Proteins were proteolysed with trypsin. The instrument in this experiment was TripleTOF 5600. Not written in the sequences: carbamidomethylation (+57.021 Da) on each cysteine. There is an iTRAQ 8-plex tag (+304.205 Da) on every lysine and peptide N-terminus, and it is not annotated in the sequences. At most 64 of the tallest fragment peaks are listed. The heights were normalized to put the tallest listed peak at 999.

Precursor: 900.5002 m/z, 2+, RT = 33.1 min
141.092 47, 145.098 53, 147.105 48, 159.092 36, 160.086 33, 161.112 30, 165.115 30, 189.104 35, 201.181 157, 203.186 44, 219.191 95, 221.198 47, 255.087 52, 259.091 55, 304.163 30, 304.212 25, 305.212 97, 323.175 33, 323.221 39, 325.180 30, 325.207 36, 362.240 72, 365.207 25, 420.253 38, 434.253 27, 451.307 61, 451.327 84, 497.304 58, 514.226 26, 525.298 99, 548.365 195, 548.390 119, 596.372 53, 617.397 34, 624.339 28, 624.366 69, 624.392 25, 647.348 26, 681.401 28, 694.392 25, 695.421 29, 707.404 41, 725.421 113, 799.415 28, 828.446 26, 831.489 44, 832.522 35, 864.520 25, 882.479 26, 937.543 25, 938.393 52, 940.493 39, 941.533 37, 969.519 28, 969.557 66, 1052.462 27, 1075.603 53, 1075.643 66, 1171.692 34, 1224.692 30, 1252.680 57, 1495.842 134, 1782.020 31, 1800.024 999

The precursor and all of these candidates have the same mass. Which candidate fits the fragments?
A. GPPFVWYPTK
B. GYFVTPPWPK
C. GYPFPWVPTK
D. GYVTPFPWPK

Option D. How many b and y ions match? 2 for A, 7 for B, 3 for C and 10 for D.

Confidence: near certain
Fragment ions:
* 451.327 = y1
* 548.365 = y2
* 831.489 = y4
* 1075.643 = y6
* 362.240 = b1
* 525.298 = b2
* 624.366 = b3
* 725.421 = b4
* 969.519 = b6
* 1252.680 = b8
* 707.404 = b4-H2O
* 497.304 = a2
* 596.372 = a3
* 159.092 = imm W
* 305.212 = cleaved tag